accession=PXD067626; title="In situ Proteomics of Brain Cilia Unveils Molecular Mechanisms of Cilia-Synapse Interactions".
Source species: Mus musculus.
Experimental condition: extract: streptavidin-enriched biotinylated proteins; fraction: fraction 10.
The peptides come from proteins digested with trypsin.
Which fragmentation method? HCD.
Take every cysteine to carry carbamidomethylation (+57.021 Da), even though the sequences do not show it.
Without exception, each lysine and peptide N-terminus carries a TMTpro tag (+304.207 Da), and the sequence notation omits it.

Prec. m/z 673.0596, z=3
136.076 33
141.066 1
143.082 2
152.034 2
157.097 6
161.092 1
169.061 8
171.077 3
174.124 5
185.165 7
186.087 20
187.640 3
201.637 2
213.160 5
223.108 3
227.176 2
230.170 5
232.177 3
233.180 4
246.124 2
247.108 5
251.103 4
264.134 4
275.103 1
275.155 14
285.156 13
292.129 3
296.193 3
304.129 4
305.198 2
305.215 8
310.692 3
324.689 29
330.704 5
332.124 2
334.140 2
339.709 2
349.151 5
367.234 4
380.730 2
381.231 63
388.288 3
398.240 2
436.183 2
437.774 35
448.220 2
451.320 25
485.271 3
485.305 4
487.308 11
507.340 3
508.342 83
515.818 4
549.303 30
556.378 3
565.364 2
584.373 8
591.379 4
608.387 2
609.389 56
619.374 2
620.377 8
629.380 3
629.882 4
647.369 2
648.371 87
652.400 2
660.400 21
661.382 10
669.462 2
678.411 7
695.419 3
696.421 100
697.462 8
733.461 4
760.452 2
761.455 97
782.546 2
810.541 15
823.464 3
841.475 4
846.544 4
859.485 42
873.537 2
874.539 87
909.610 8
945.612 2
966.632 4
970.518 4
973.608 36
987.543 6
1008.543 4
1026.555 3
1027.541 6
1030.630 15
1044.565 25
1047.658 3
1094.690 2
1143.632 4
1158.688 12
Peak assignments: 451.320 [y1] | 508.342 [y2] | 609.389 [y3] | 305.198 [y3^2] | 696.421 [y4] | 859.485 [y5] | 987.543 [y6] | 1044.565 [y7] | 1143.632 [y8] | 549.303 [b2] | 648.371 [b3] | 761.455 [b4] | 874.539 [b5] | 973.608 [b6] | 1030.630 [b7] | 1158.688 [b8] | 591.379 [y3-18] | 296.193 [y3-18^2] | 678.411 [y4-18] | 339.709 [y4-18^2] | 841.475 [y5-18] | 970.518 [y6-17] | 485.271 [y6-18^2] | 1026.555 [y7-18] | 1027.541 [y7-17] | 485.305 [b2-64] | 584.373 [b3-64] | 697.462 [b4-64] | 810.541 [b5-64] | 909.610 [b6-64] | 966.632 [b7-64] | 1094.690 [b8-64] | 620.377 [a3] | 733.461 [a4] | 846.544 [a5] | 945.612 [a6] | 157.097 [internal VG] | 185.165 [internal VL-28] | 186.087 [internal GQ] | 213.160 [internal VL] | 223.108 [internal YS-28] | 227.176 [internal LL] | 251.103 [internal YS] | 264.134 [internal QY-28] | 285.156 [internal VGQ] | 292.129 [internal QY] | 349.151 [internal GQY] | 398.240 [internal LVGQ] | 436.183 [internal GQYS] | 448.220 [internal VGQY] | 136.076 [imm Y] | 305.215 [cleaved tag]
Potential peptides:
1. PM[Oxidation]VLLVGQYSTGK: 85%
2. P[Oxidation]MVLLVGQYSTGK: 10%
These differ only in where the modification sits.
Modified residues: oxidation on M2 | Chemical formula: C79[13C]14H155N17[15N]4O25S | Monoisotopic mass: 2016.1575 Da | Mass error: -0.3 ppm | Matched intensity: 76% | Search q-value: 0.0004 | Measured neutral mass: 2016.157 Da